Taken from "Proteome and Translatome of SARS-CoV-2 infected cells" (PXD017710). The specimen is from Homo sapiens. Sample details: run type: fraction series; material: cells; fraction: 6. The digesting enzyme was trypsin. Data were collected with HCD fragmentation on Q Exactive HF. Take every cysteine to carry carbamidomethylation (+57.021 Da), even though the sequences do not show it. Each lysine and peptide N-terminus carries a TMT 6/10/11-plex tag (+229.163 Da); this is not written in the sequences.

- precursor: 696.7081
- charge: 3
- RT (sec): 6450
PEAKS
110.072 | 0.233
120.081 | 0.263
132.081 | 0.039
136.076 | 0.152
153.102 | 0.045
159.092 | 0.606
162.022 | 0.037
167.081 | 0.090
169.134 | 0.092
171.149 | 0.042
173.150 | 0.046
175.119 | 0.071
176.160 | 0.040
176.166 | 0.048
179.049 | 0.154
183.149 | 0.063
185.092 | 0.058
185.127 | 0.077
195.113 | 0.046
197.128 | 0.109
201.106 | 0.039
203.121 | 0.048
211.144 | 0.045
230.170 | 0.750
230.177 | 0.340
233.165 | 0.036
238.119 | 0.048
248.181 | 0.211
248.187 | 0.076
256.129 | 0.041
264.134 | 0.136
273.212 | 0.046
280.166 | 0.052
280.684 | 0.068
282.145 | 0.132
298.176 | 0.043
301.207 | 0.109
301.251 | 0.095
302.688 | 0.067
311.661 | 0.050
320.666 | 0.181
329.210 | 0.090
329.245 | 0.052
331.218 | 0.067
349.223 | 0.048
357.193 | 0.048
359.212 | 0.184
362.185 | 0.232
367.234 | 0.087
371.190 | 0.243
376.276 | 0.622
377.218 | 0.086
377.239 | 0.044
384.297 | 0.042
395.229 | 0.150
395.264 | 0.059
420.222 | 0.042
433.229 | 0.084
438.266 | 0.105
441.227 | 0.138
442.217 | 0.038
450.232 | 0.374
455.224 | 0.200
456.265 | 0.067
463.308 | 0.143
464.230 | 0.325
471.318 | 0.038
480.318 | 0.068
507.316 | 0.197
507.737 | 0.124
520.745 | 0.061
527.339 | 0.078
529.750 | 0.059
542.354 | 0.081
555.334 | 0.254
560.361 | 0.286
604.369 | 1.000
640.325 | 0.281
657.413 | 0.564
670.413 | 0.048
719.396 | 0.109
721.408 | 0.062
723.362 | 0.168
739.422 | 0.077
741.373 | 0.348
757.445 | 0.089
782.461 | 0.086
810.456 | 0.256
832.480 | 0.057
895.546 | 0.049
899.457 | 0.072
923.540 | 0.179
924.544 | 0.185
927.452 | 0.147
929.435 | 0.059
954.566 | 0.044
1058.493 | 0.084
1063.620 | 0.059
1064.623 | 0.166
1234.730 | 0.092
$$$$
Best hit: AHSDTWMVVLDPMK
P(correct): 99%
Other candidates: nothing close
Modifications: only the fixed ones | Mass error: +3.6 ppm | Explained intensity: 45% | Cleavages seen: 11 of 13 | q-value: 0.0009 | Protein match: Sialate O-acetylesterase (SIAE, Q9HAT2) | Protein positions: 77-90 | Protein's organism: Homo sapiens
Marked peaks: 110.072 imm. H; 159.092 imm. W; 230.170 cleaved tag; 273.212 a1; 301.207 b1; 302.688 y3^2; 311.661 b4-H2O^2; 320.666 b4^2; 362.185 b5-H2O^2; 371.190 b5^2; 376.276 y1; 438.266 b2; 455.224 b6-H2O^2; 464.230 b6^2; 507.316 y2; 520.745 b7-H2O^2; 529.750 b7^2; 604.369 y3; 640.325 b4; 719.396 y4; 723.362 b5-H2O; 741.373 b5; 832.480 y5; 899.457 a6; 927.452 b6; 1058.493 b7